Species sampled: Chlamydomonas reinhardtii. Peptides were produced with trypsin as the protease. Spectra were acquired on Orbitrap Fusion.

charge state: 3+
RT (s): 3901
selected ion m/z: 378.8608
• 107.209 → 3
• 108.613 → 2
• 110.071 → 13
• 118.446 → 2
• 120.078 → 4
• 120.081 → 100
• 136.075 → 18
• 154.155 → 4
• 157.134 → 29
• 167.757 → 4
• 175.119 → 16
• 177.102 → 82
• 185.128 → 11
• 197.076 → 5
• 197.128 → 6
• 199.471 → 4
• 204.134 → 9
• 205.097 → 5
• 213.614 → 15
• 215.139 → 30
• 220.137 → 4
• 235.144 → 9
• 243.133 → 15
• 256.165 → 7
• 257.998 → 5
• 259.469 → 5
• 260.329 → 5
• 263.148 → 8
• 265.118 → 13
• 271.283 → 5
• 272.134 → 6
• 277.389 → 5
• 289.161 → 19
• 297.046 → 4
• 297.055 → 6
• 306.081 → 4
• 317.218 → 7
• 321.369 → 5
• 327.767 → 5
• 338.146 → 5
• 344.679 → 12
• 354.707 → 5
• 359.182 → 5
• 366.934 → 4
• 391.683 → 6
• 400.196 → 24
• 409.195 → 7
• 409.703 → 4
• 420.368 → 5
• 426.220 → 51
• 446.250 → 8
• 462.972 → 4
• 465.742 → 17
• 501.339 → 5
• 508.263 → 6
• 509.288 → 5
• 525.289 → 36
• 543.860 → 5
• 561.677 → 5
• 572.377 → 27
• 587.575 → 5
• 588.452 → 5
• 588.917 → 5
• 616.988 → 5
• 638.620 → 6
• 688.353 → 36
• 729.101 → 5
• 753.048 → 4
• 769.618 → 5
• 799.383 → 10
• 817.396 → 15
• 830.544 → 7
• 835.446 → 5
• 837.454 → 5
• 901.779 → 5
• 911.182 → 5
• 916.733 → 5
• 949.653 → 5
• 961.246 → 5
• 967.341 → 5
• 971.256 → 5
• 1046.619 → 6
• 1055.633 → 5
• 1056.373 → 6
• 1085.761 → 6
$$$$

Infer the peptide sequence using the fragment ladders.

Taking the precursor at m/z 378.8608 with its charge of 3+, we get a neutral mass of 1133.561 Da.

With water plus a proton (19.018) as the starting point, the y ladder from the C-terminus reads:
y1 175.119: +156.101 = R
y2 289.161: +114.042 = N
y3 426.220: +137.059 = H
y4 525.289: +99.069 = V
y5 688.353: +163.064 = Y
y6 817.396: +129.043 = E
Whole peptide (MH+) minus the last y ion: 317.17 = a stretch of undetermined residues

Reading, N- to C-terminus: [317.17]EYVHNR (unresolved stretches are given as masses).

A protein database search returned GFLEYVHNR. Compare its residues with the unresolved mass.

317.17: GFL, 317.174 by calculation
The whole peptide comes to 1133.562 Da, against 1133.561 measured.

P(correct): 99%
Interpreted peaks: 120.081 imm. F | 177.102 a2+ | 426.220 y3+ | 688.353 y5+ | 525.289 y4+ | 215.139 int LE-CO | 400.196 y6-H2O++ | 289.161 y2+ | 136.075 imm. Y | 465.742 y7++ | 175.119 y1+ | 213.614 y3++ | 243.133 int LE | 817.396 y6+ | 110.071 imm. H | 344.679 y5++ | 799.383 y6-H2O+ | 263.148 y4++ | 272.134 y2-NH3+ | 508.263 y4-NH3+ | 205.097 b2+